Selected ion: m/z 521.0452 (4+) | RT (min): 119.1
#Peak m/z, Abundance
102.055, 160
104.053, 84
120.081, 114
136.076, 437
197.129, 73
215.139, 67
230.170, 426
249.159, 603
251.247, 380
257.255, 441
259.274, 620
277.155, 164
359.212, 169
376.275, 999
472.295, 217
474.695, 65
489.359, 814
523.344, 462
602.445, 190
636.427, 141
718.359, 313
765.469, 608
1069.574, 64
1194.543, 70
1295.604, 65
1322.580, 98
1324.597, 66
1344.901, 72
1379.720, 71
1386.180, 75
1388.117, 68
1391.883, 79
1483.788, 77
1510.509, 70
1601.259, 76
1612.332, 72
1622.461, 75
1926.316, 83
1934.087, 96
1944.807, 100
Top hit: [TMT6plex]-EIMDK[TMT6plex]C[Carbamidomethyl]DEIIK[TMT6plex]
Chance of being right: 0.99
Elemental formula: C82[13C]12H160N17[15N]3O27S2; Theoretical neutral mass: 2080.1517 Da; Explained intensity: 38%; Bonds covered: 6 of 10; Observed mass: 2080.152 Da
Annotation: y1 376.275; y2 489.359; tag ion 230.170; b4 718.359; b2 472.295; y3 602.445; b1 359.212; imm E 102.055; imm M 104.053

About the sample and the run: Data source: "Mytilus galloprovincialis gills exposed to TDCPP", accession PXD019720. The sample material stems from Mytilus galloprovincialis. The enzyme used for digestion was trypsin. Analysis was carried out on LTQ Orbitrap Elite.